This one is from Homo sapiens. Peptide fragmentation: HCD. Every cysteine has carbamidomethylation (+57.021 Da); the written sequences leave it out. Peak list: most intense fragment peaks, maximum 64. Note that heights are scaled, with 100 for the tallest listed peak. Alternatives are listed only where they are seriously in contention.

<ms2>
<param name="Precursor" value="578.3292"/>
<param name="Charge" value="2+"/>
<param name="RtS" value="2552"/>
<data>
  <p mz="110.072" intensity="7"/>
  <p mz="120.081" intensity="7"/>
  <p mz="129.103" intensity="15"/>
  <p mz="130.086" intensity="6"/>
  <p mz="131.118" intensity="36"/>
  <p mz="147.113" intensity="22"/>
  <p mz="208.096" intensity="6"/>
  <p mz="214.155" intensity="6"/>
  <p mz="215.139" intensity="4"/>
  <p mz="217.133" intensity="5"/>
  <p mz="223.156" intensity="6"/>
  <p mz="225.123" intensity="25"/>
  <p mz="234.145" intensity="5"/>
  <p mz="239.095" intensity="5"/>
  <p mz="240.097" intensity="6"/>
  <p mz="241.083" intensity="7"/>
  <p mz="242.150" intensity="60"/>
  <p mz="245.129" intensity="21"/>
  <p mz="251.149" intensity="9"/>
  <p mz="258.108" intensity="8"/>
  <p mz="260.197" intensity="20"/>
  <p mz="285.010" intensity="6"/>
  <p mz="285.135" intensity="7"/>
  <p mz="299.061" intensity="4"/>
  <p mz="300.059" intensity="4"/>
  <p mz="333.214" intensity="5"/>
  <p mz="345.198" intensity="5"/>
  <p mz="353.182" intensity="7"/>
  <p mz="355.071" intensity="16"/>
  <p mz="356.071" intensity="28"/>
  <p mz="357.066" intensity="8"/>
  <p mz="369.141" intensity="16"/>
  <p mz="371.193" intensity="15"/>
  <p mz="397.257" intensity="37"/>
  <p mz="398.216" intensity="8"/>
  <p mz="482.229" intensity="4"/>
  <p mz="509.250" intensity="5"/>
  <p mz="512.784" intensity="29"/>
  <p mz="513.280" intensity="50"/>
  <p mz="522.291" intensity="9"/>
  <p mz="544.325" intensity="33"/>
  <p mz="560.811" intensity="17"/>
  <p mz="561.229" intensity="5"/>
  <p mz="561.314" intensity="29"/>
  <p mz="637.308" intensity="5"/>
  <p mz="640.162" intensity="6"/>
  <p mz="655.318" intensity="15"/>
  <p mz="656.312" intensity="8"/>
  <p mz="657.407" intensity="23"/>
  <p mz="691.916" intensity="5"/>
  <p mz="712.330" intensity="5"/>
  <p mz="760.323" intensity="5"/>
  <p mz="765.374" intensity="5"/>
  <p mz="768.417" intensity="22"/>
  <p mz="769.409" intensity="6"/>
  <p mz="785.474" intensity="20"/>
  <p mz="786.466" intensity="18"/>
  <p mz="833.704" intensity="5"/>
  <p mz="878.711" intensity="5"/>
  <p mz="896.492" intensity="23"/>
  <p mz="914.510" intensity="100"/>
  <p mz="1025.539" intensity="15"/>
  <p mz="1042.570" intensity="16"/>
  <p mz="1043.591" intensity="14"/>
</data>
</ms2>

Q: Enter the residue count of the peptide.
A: Number of residues: 9.

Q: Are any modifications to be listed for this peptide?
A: Modifications to report: none.

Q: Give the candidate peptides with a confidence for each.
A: IQEQLFHIK
Est. probability: 0.99
Competing matches: none in contention

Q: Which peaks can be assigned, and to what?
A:
immonium H 110.072
immonium F 120.081
y1-18 129.103
y1-17 130.086
y1 147.113
a2 214.155
internal HI-28 223.156
b2-17 225.123
internal QE-18 240.097
b2 242.150
internal HI 251.149
internal QE 258.108
y2 260.197
internal FH 285.135
b3-18 353.182
b3 371.193
y3 397.257
internal LFH 398.216
b4-17 482.229
y8-18^2+ 512.784
y4 544.325
y5 657.407
y6 785.474
y7-18 896.492
y7 914.510
y8-17 1025.539
y8 1042.570

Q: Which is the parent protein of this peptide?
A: Protein associated with UVRAG as autophagy enhancer (RUBCNL, Q9H714), residues 525 to 533.

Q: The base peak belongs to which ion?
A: Peak at m/z 914.510, assigned y7: the last 7 residues (EQLFHIK), charge 1+.

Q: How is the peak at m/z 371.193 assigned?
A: Peak at m/z 371.193, assigned b3: the first 3 residues (IQE), charge 1+.

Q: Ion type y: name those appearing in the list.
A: y1, y2, y3, y4, y5, y6, y7 and y8.